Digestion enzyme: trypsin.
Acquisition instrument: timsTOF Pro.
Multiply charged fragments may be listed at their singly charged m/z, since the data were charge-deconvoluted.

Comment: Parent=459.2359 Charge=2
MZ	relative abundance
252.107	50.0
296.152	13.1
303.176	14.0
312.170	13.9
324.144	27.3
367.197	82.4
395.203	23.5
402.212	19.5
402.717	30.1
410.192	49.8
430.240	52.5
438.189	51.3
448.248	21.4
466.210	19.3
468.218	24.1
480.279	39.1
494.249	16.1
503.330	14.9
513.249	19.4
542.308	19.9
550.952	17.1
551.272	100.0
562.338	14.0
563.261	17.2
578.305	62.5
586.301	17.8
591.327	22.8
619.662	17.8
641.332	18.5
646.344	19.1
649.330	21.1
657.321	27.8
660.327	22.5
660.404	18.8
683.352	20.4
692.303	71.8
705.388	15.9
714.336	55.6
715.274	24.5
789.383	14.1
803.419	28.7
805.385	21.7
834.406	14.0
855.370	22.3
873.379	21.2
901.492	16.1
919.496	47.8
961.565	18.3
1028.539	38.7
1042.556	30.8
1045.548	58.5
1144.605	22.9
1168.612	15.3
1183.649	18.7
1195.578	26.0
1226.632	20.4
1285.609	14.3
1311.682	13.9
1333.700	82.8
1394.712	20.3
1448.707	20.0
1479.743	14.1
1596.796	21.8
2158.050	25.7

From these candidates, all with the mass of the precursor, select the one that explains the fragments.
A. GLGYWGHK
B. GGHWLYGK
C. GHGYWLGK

Choice B (GGHWLYGK).

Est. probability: 0.98
Peak assignments:
252.107  b3
367.197  y3
402.212  y6^2+
410.192  a4
438.189  b4
480.279  y4
494.249  internal GHWL
551.272  b5
649.330  y5-NH3
714.336  b6
803.419  y6